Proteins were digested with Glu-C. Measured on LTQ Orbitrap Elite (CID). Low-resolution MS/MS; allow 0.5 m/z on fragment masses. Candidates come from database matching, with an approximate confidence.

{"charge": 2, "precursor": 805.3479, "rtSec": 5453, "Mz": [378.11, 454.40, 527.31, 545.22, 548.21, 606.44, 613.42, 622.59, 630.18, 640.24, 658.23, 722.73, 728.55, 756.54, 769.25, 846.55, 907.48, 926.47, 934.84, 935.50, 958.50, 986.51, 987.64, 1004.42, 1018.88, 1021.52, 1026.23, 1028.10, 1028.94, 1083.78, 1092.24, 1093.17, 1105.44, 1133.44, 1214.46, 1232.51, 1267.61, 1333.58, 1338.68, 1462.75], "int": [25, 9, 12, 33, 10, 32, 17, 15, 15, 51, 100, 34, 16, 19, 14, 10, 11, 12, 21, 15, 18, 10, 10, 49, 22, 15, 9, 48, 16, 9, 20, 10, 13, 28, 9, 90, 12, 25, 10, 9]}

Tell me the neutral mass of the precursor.
Take the m/z, subtract 1.00728, multiply what remains by 2, and you get 1608.681 Da.

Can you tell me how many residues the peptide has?
It has 15 residues.

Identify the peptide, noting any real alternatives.
SALADMNDSVEVTEE, very high, 99%

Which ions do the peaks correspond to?
y3 (378.11), y5 (606.44), y8 (907.48), y9 (1021.52), y11 (1267.61), b10 (1004.42), b11 (1133.44), b12 (1232.51), b13 (1333.58), b14 (1462.75), b12-H2O (1214.46), a11 (1105.44)